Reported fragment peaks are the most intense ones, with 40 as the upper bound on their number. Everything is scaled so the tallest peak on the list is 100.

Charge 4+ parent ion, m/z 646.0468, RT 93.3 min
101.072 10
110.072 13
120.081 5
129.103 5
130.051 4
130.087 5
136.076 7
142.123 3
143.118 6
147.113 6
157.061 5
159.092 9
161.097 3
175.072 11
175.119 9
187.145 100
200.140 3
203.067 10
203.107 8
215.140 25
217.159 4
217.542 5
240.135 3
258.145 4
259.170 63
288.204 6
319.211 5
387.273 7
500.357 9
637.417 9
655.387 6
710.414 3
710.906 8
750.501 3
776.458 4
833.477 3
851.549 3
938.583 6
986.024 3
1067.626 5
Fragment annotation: 147.113 is y1 +K | 203.067 is b2 +DS | 129.103 is y1-H2O | 130.087 is y1-NH3 | 258.145 is y2-H2O | 175.072 is a2 | 110.072 is imm H | 136.076 is imm Y | 159.092 is imm W
Best match: DSDM(+15.99)LAC(+57.02)HNYWHWALYLIEK
Probability correct: 0.60
Next best: something else, 0.40
Precursor neutral mass: 2580.158 Da

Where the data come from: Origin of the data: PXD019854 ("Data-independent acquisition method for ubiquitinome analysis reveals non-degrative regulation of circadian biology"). Taxonomy: Homo sapiens. The sample: strain: U2OS; material: cells; treatment: MG132 (proteasome inhibitor); dose: 10 µM; time: 4 h; medium: DMEM with 10% fetal bovine serum; extract: diGly (K-ε-GG) antibody enrichment; fraction: pool P2. Proteolytic enzyme: trypsin. Mass spectrometer: Q Exactive. Fragmentation method: HCD.